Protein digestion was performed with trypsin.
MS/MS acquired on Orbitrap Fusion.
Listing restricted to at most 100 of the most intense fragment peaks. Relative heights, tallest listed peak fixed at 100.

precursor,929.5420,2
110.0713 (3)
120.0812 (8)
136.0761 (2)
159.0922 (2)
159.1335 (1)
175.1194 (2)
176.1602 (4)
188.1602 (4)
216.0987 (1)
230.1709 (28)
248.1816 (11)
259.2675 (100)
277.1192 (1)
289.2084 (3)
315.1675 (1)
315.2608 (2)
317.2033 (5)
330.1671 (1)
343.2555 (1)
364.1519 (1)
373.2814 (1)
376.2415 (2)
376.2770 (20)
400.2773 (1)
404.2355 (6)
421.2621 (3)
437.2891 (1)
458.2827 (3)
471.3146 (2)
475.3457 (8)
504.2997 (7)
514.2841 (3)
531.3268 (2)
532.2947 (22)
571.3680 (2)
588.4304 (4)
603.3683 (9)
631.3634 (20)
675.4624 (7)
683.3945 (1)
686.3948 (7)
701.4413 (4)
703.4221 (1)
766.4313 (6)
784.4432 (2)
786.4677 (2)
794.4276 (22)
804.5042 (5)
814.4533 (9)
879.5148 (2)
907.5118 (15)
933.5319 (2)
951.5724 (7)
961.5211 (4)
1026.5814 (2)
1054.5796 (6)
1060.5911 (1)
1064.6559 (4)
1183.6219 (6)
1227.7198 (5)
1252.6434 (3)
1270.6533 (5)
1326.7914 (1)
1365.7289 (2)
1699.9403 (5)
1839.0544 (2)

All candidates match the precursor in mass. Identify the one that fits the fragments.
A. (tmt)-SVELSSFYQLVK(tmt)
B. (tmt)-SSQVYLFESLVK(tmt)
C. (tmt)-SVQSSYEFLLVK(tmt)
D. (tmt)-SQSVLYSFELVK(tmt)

Answer: B ((tmt)-SSQVYLFESLVK(tmt)).

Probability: 0.99
Peak labels: imm. F = 120.08; imm. Y = 136.08; int. SQ = 216.10; cleaved tag = 230.17; int. FE = 277.12; a1 = 289.21; int. SQV = 315.17; b1 = 317.20; int. ESL = 330.17; int. FES = 364.15; a2 = 376.24; y1 = 376.28; b2 = 404.24; y2 = 475.35; a3 = 504.30; b3-H2O = 514.28; b3 = 532.29; y3 = 588.43; a4 = 603.37; b4 = 631.36; y4 = 675.46; a5 = 766.43; b5 = 794.43; y5 = 804.50; a6 = 879.51; b6 = 907.51; y6 = 951.57; a7 = 1026.58; b7 = 1054.58; y7 = 1064.66; b8 = 1183.62; y8 = 1227.72; b9-H2O = 1252.64; b9 = 1270.65; y9 = 1326.79; b10-H2O = 1365.73